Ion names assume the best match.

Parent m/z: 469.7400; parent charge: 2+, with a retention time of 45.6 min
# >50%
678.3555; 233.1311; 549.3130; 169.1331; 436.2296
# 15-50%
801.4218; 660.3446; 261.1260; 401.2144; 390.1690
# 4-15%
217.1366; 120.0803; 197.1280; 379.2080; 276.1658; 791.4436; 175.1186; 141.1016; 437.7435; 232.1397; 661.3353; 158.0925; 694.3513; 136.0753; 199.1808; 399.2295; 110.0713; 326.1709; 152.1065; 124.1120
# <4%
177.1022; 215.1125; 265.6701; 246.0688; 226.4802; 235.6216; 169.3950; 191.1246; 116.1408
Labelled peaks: 678.3555: y6, 233.1311: a2, 549.3130: y5, 436.2296: y4, 660.3446: y6-H2O, 261.1260: b2, 390.1690: b3, 120.0803: F immonium, 197.1280: b2-CH4SO, 379.2080: y3, 791.4436: y7, 175.1186: y1, 437.7435: p-CH4SO(2+), 232.1397: y2, 661.3353: y6-NH3, 158.0925: y1-NH3, 326.1709: b3-CH4SO, 215.1125: y2-NH3
Peptide candidates:
* M[Oxidation]IELGFGR: 99%
Cleavages seen: 7 of 7; Protein: Metallophosphoesterase 1 (MPPE1, Q53F39); Location: 3-10; Order taken from the database: none

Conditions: Sample: Homo sapiens. MS/MS fragmentation: HCD.